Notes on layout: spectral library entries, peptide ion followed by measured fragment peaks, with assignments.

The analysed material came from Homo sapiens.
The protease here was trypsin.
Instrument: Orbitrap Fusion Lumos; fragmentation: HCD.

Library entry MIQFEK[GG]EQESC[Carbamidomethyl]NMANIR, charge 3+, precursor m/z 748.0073
* (172.116, 16.0)
* (175.118, 17.9) "y1"
* (178.208, 100.0)
* (178.228, 47.8)
* (217.136, 86.1) "a2"
* (245.132, 23.2) "b2"
* (251.636, 16.8)
* (287.525, 14.5)
* (341.686, 15.2)
* (373.191, 23.0) "b3"
* (473.285, 29.4) "y4"
* (487.251, 30.7)
* (487.746, 15.8)
* (604.325, 35.0) "y5"
* (622.360, 37.9)
* (878.390, 34.1) "y7"
* (879.406, 30.5)
* (965.428, 71.5) "y8"
* (973.484, 36.3)
* (990.932, 31.1) "y15-NH3++"
* (1044.152, 19.1)
* (1087.552, 33.2)
* (1094.465, 38.9) "y9"
* (1209.521, 18.5)
* (1222.523, 32.8) "y10"
* (1258.566, 18.4)
* (1351.580, 42.3) "y11"
* (1352.555, 23.0)
Estimated confidence: high, 99%

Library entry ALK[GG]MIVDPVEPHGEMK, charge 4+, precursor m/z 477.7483
* (157.133, 26.6) "a2"
* (169.133, 43.8) "internal PV-CO"
* (178.206, 9.6)
* (178.226, 14.2)
* (185.092, 7.6) "internal DP-CO"
* (185.128, 8.4) "b2"
* (187.108, 7.4) "internal VD-CO"
* (197.128, 26.4) "internal PV"
* (199.180, 21.1)
* (213.087, 9.6) "internal DP"
* (215.102, 12.3) "internal VD"
* (217.137, 7.4)
* (227.177, 7.2)
* (232.141, 5.8)
* (235.118, 6.2) "internal PH"
* (241.657, 6.0)
* (278.154, 19.3) "y2"
* (294.143, 5.6)
* (301.143, 7.1) "y5++"
* (306.161, 6.9)
* (312.156, 17.4) "internal VDP"
* (322.203, 14.3)
* (326.172, 25.7) "internal PVE"
* (341.836, 22.8) "y9+++"
* (349.669, 16.5) "y6++"
* (368.498, 6.3)
* (373.678, 9.6)
* (374.185, 17.7) "internal K[GG]M"
* (403.178, 5.3)
* (405.185, 13.4) "y7-H2O++"
* (421.181, 8.3) "internal EPHG"
* (427.266, 23.7) "b3"
* (441.200, 12.9) "internal DPVE"
* (463.726, 7.0) "y8++"
* (464.220, 22.8) "y4"
* (487.270, 25.3) "internal LK[GG]M"
* (495.331, 8.7)
* (512.251, 82.4) "y9++"
* (515.266, 7.7)
* (519.250, 23.7)
* (532.217, 7.8)
* (547.280, 11.4)
* (558.308, 30.4) "b4"
* (565.259, 8.7)
* (569.765, 13.3) "y10++"
* (575.786, 5.7)
* (600.356, 5.8) "internal LK[GG]MI"
* (601.278, 23.1) "y5"
* (604.301, 15.7)
* (611.259, 6.3)
* (628.353, 6.6)
* (660.844, 6.7)
* (671.391, 43.1) "b5"
* (680.323, 9.8) "y6-H2O"
* (694.300, 17.1)
* (698.331, 100.0) "y6"
* (701.362, 11.1)
* (746.347, 8.4)
* (809.363, 22.4) "y7-H2O"
* (827.373, 46.2) "y7"
* (926.441, 28.9) "y8"
* (936.442, 6.5)
* (1023.495, 17.5) "y9"
* (1037.486, 13.4)
Estimated confidence: high, 99%

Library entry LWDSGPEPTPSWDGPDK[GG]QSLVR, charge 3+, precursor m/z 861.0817
* (159.092, 31.7) "W immonium"
* (175.121, 14.7) "y1"
* (178.211, 100.0)
* (178.231, 23.7)
* (187.086, 14.1)
* (198.275, 12.2)
* (227.101, 20.2) "internal PE"
* (272.176, 47.5) "a2"
* (300.171, 68.9) "b2"
* (302.111, 23.1) "internal WD"
* (415.196, 39.5) "b3"
* (474.302, 18.9) "y4"
* (486.194, 23.2) "internal PSWD"
* (557.303, 24.5) "y9++"
* (642.355, 49.0)
* (684.294, 25.9) "internal PTPSWD"
* (799.901, 88.8) "y13++"
* (844.498, 26.7) "y6"
* (898.951, 99.9) "y15++"
* (1011.999, 86.4) "y17++"
* (1040.509, 47.3) "y18++"
* (1044.553, 31.5)
* (1056.572, 22.3) "y8"
* (1084.019, 42.8) "y19++"
* (1113.602, 100.0) "y9"
* (1141.548, 54.8) "y20++"
* (1228.631, 45.4) "y10"
* (1598.783, 59.5) "y13"
* (1796.872, 21.9) "y15"
Estimated confidence: high, 99%